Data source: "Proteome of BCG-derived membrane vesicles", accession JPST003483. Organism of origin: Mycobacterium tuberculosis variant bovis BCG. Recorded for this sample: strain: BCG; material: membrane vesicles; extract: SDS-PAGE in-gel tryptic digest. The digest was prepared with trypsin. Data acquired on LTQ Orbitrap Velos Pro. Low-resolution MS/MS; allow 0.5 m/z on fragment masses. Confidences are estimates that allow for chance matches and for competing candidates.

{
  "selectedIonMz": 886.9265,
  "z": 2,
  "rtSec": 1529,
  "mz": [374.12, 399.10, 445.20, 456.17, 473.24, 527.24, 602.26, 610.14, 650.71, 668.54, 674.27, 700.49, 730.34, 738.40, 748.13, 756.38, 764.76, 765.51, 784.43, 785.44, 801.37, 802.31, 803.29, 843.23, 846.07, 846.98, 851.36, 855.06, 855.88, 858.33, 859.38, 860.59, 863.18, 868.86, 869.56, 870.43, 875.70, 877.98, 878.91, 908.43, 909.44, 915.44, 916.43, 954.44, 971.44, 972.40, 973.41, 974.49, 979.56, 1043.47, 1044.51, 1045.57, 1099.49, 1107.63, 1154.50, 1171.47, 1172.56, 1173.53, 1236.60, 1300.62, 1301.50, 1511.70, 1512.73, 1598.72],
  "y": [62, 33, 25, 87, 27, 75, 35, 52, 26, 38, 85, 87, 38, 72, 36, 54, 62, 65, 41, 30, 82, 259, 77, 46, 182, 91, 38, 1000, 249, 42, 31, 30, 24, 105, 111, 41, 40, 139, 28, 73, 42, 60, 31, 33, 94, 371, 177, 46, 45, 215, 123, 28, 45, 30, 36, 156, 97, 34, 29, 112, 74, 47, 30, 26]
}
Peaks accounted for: 374.12 = b3 | 399.10 = y3 | 445.20 = a4 | 456.17 = y4 | 473.24 = b4 | 527.24 = y5 | 602.26 = b5 | 674.27 = y6 | 700.49 = y13^2+ | 730.34 = b6 | 801.37 = b7 | 802.31 = y7 | 803.29 = y7 iso1 | 858.33 = b8 | 877.98 = p-18^2+ | 915.44 = y8 | 916.43 = y8 iso1 | 971.44 = b9 | 972.40 = y9 | 973.41 = y9 iso1 | 1043.47 = y10 | 1044.51 = y10 iso1 | 1099.49 = b10 | 1154.50 = y11-17 | 1171.47 = y11 | 1172.56 = y11 iso1 | 1300.62 = y12 | 1301.50 = y12 iso1 | 1598.72 = b15
Candidate: MLEVEQAGIQM(ox)AGHSR
Certainty: 0.99
Other possibilities: none
Molecular formula: C72H121N23O25S2; Monoisotopic mass: 1771.8345 Da; Precursor mass error: +2.2 ppm; Intensity explained: 49%; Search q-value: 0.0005; Protein: PspA protein (pspA, P9WHP5); Organism: Mycobacterium tuberculosis; Residues the ladder does not order: M1-E3, H14-S15